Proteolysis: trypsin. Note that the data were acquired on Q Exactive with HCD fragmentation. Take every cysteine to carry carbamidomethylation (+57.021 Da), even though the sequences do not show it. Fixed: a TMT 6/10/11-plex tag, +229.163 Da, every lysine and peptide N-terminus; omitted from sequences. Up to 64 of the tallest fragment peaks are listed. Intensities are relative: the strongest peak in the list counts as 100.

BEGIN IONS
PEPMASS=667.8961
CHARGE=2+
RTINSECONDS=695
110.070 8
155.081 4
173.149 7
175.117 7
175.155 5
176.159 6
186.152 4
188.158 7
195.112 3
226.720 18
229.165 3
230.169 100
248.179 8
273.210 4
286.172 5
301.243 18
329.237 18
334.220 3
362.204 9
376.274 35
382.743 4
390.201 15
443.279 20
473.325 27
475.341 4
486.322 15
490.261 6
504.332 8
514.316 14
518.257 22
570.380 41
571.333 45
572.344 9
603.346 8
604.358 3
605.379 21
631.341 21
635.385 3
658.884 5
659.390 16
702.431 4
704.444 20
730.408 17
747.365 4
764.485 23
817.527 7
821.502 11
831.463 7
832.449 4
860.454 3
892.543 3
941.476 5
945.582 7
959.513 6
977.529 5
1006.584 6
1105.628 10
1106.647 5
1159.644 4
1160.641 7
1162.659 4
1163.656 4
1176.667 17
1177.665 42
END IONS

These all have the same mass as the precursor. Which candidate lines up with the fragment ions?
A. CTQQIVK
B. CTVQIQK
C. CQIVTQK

C = CQIVTQK. Matched b and y ions by option: 7 for A, 6 for B and 12 for C.

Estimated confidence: high
What each peak is:
230.169  whole tag
362.204  a1
376.274  y1
390.201  b1
486.322  y2-18
490.261  a2
504.332  y2
518.257  b2
603.346  a3
604.358  a3+i
605.379  y3
631.341  b3
658.884  parent-18^2
704.444  y4
730.408  b4
817.527  y5
831.463  b5
945.582  y6
959.513  b6
Likely co-fragmented peptide: VNAGPPPPK, 2+, precursor 667.91. Ions: b2 443.279, y2 473.325, b3 514.316, y3 570.380, b4 571.333, y5 764.485, y6 821.502, y7 892.543, y8 1006.584